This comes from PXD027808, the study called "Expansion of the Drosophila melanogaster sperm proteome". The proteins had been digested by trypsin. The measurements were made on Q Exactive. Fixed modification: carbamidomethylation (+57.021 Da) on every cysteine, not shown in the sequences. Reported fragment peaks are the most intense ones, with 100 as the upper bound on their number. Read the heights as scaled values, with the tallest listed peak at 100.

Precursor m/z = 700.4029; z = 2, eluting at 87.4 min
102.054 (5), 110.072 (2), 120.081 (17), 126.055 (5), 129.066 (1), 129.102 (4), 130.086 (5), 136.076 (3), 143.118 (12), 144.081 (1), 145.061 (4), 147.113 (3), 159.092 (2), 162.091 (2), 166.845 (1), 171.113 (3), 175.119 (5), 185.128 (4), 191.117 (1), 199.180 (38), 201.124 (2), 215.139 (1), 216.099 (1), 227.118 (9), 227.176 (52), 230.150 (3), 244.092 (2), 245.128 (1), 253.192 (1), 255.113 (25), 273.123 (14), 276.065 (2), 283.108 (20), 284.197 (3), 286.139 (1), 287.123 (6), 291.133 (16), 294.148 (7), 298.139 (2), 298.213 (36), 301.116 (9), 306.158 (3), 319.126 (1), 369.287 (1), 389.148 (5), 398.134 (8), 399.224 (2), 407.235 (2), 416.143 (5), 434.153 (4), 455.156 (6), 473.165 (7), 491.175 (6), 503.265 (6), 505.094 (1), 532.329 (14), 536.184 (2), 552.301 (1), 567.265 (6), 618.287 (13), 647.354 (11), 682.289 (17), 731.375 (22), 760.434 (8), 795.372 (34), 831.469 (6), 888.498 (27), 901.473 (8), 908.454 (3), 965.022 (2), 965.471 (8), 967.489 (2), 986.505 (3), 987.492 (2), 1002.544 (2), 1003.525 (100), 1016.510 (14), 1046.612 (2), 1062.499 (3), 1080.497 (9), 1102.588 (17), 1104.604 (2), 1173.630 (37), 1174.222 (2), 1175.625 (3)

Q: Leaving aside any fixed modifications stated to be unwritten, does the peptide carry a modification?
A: Yes, the peptide bears deamidation on N5.

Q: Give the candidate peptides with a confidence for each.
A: LLAVN(deam)GAIDLIMR
Probability: 0.99

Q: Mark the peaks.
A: 175.12: y1; 306.16: y2; 532.33: y4; 647.35: y5; 760.43: y6; 831.47: y7; 888.50: y8; 1003.53: y9; 1102.59: y10; 1173.63: y11; 227.18: b2; 298.21: b3; 407.24: y7-18^2; 986.51: y9-17; 552.30: b6-17; 199.18: a2; 129.07: internal-GA; 143.12: internal-AV-28; 171.11: internal-AV; 185.13: internal-LA; 244.09: internal-N(deam)GA; 284.20: internal-LAV; 286.14: internal-AVN(deam); 399.22: internal-LAVN(deam)

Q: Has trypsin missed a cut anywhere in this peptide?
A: Zero missed sites.

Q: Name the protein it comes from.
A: GH16267p (Dmel\CG17349, Q9VIX9), residues 126 to 138.

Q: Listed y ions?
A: y1, y2, y4, y5, y6, y7, y8, y9, y10 and y11.